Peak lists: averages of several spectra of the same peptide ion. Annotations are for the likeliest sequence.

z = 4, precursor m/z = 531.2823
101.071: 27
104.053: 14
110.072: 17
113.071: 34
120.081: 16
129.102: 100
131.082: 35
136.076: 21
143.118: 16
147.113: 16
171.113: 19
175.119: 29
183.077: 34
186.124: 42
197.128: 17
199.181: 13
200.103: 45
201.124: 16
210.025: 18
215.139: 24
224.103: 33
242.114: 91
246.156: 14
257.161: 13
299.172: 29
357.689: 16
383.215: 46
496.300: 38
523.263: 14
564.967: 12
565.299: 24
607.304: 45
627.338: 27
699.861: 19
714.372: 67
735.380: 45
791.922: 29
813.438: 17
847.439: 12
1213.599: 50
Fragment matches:
imm. Q: 101.071
imm. M: 104.053
imm. H: 110.072
int(VA-CO): 143.118
int(VA): 171.113
y1: 175.119
int(GK): 186.124
int(AQ): 200.103
b2-H2O: 224.103
b2: 242.114
y2: 246.156
int(AGK): 257.161
int(QVA): 299.172
y6++: 357.689
y3: 383.215
y4: 496.300
y11++: 607.304
y5: 627.338
y13++: 699.861
y6: 714.372
y14++: 735.380
y15++: 791.922
y7: 813.438
y16-NH3++: 847.439
y11: 1213.599
First choice: (+42.01)-AQVAQIAGKPSSEVSMIHAR
How sure: 95%
Other contenders: AQVAQIAGK(+42.01)PSSEVSMIHAR (5%)
Chemical formula: C90H152N28O29S
Calculated monoisotopic mass: 2121.1001 Da
Share of listed intensity explained: 67%
Cleavages seen: 12 of 19
Protein: Osmotically-inducible putative lipoprotein OsmE (osmE, P0ADB1)

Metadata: This sample is of Escherichia coli origin. The peptide ions were fragmented by HCD.